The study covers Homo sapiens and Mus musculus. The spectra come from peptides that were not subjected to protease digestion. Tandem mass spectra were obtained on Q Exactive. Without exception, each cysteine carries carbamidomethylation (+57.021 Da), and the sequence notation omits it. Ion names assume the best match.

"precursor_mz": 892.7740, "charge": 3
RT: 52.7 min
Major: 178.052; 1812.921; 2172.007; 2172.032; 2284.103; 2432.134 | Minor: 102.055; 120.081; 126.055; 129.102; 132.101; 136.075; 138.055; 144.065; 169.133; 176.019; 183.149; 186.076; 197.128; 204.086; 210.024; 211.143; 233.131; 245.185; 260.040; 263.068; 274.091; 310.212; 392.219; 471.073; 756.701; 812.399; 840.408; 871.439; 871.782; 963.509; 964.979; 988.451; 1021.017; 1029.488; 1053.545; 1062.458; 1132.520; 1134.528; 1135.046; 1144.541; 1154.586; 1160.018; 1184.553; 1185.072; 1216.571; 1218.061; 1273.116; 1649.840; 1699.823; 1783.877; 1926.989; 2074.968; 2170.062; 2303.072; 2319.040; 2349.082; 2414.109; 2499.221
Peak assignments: 132.101 -> y1 +L, 245.185 -> y2 +L, 392.219 -> y3 +M[Oxidation], 812.399 -> y13^2, 211.143 -> b2 +IP, 310.212 -> b3 +V, 1053.545 -> b10, 1154.586 -> b11 +T, 1649.840 -> b15, 1812.921 -> b16 +Y, 963.509 -> b17^2 +L, 1021.017 -> b18^2 +D, 2170.062 -> b19 +E, 2432.134 -> b21 +DM[Oxidation], 1216.571 -> b21^2, 1273.116 -> b22^2 +L, 2349.082 -> y20-H2O, 2499.221 -> y22-CH4SO, 1134.528 -> b20-NH3^2, 2414.109 -> b21-H2O, 183.149 -> a2, 871.439 -> prec-CH4SO^3, 102.055 -> immonium E, 136.075 -> immonium Y, 871.782 -> prec-CH4SO^3+i, 1135.046 -> b20-NH3^2+i
Call: IPVGSLKNEDTPNRQYLDEDM[Oxidation]LL
Certainty: 99%
Monoisotopic mass: 2675.3112 Da
Mass error: -4.1 ppm
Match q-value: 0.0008
From protein: Secretogranin-2 (Scg2, Q03517)
Location: 569-591